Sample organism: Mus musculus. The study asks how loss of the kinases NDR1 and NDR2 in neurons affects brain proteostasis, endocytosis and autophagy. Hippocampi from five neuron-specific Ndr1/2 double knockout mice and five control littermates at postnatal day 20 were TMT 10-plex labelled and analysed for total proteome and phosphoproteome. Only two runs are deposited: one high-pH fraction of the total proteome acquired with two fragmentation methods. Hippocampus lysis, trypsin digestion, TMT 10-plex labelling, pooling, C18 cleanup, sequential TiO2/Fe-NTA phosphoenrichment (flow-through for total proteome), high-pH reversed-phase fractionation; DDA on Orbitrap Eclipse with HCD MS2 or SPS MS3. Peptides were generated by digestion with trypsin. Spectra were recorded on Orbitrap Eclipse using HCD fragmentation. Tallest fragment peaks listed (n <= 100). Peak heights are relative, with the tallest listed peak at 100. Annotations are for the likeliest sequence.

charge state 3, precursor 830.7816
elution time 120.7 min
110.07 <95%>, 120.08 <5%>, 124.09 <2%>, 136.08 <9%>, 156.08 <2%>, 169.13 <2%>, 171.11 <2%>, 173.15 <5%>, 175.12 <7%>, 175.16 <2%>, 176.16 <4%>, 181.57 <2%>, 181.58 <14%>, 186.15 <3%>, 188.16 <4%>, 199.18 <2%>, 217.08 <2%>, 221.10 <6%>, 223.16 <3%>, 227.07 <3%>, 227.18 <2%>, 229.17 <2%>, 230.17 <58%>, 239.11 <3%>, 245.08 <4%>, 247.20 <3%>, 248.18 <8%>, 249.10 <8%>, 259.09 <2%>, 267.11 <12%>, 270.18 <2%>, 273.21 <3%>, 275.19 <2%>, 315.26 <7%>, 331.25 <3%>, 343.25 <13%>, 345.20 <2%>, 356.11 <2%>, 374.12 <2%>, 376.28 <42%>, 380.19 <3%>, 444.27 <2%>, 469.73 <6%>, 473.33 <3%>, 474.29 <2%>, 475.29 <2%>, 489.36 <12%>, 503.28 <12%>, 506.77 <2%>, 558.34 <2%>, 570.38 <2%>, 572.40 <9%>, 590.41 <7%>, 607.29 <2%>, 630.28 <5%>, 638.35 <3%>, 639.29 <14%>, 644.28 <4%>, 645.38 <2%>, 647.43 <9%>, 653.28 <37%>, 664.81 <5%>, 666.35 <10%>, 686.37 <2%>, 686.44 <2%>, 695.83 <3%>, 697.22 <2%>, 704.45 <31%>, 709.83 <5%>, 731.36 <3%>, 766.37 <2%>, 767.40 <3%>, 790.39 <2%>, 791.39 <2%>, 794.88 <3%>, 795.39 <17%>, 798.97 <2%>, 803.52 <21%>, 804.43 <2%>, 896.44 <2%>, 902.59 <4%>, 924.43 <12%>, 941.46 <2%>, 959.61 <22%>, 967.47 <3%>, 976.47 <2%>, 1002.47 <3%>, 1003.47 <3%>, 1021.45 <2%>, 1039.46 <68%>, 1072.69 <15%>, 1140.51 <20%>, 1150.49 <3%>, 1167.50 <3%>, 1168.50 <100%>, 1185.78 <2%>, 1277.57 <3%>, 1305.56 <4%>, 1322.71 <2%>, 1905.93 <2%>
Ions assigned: 376.28 is y1 | 489.36 is y2 | 590.41 is y3 | 647.43 is y4 | 704.45 is y5 | 803.52 is y6 | 902.59 is y7 | 959.61 is y8 | 1072.69 is y9 | 1185.78 is y10 | 343.25 is b1 | 503.28 is b2 | 666.35 is b3 | 795.39 is b4 | 924.43 is b5 | 1039.46 is b6 | 1168.50 is b7 | 1305.56 is b8 | 653.28 is b8²⁺ | 709.83 is b9²⁺ | 766.37 is b10²⁺ | 794.88 is b11²⁺ | 572.40 is y3-H2O | 686.44 is y5-H2O | 1021.45 is b6-H2O | 1150.49 is b7-H2O | 644.28 is b8-H2O²⁺ | 315.26 is a1 | 475.29 is a2 | 638.35 is a3 | 767.40 is a4 | 896.44 is a5 | 1140.51 is a7 | 1277.57 is a8 | 171.11 is internal-LG | 199.18 is internal-IL-CO | 217.08 is internal-ED-CO | 227.07 is internal-ED-H2O | 227.18 is internal-IL | 239.11 is internal-EH-CO | 245.08 is internal-ED | 249.10 is internal-EH-H2O | 259.09 is internal-EE | 267.11 is internal-EH | 270.18 is internal-LGV | 356.11 is internal-EED-H2O | 374.12 is internal-EED | 380.19 is internal-EHI | 110.07 is imm. H | 136.08 is imm. Y | 230.17 is tag ion
Ranked matches:
* (tmt)-IC(cam)YEEDEHILGVVGGTLK(tmt): 0.99
Elemental formula: C105[13C]8H182N24[15N]2O34S; Monoisotopic mass: 2489.3242 Da; Explained intensity: 81%; Bonds covered: 17 of 17; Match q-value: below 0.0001; Source protein: Guanylate cyclase soluble subunit alpha-1 (Gucy1a1, Q9ERL9); Position in protein: 143-160; Measured neutral mass: 2489.323 Da; Order not fixed by the main ion series: none